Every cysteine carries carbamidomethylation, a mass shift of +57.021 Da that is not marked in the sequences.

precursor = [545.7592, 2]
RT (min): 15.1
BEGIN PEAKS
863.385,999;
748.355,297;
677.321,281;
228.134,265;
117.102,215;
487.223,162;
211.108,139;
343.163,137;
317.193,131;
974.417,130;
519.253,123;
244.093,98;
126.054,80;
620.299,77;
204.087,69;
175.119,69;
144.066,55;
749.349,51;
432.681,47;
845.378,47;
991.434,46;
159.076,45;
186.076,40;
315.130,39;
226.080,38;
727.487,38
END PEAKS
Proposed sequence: VQDAGTSDAAR (prob. 99%)
Modifications: none
Chemical formula: C42H71N15O19
Bonds covered: 7 of 10
Order not shown by the fragments: V1-Q2, S7-D8
Peak assignments:
159.076 → int GT
175.119 → y(1)
211.108 → b(2)-NH3
228.134 → b(2)
244.093 → int QD
315.130 → int QDA
317.193 → y(3)
343.163 → b(3)
487.223 → y(10)-H2O++
519.253 → y(5)
620.299 → y(6)
677.321 → y(7)
748.355 → y(8)
863.385 → y(9)
974.417 → y(10)-NH3

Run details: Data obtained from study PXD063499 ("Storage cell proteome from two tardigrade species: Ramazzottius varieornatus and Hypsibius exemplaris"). Organisms in this study: Ramazzottius varieornatus and Hypsibius exemplaris. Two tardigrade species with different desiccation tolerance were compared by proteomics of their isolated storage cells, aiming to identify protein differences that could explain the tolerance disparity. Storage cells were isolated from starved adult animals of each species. Storage cells from 100 starved adults per replicate isolated in HBSS, filtered (35 µm), processed with iST kit (lysis, trypsin digestion); nanoLC C18 120 min gradient, Orbitrap Exploris 480 with FAIMS (CV -45/-60), DDA HCD. Enzyme used for proteolysis: trypsin. Fragment spectra were generated by HCD and measured on Orbitrap Exploris 480.